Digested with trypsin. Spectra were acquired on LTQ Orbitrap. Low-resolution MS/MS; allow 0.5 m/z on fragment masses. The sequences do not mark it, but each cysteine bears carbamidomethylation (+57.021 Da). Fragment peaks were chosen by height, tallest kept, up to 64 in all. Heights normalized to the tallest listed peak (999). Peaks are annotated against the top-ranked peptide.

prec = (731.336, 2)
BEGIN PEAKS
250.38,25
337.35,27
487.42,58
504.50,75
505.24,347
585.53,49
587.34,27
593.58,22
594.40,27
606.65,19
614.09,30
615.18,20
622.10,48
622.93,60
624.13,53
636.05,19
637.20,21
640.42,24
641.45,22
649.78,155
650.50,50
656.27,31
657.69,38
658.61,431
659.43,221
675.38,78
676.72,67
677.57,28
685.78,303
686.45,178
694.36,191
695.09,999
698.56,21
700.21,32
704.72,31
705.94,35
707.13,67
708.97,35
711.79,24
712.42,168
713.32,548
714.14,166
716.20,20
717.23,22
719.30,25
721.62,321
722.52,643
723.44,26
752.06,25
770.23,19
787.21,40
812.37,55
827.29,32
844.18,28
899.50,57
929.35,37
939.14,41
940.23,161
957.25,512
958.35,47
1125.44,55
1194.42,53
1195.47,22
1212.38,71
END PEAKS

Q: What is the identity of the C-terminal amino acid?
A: That is lysine (K).

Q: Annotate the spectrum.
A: 505.24 = y5, 594.40 = y11^2, 622.10 = a5, 675.38 = y7, 722.52 = precursor-H2O^2, 770.23 = b6-NH3, 787.21 = b6, 812.37 = y8, 844.18 = b7, 899.50 = y9, 940.23 = b8-NH3, 957.25 = b8, 958.35 = b8 13C, 1125.44 = b10, 1194.42 = b11-H2O, 1212.38 = b11

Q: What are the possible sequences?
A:
1. CNCQSHGIPASPK[Label:13C(6)] (confident)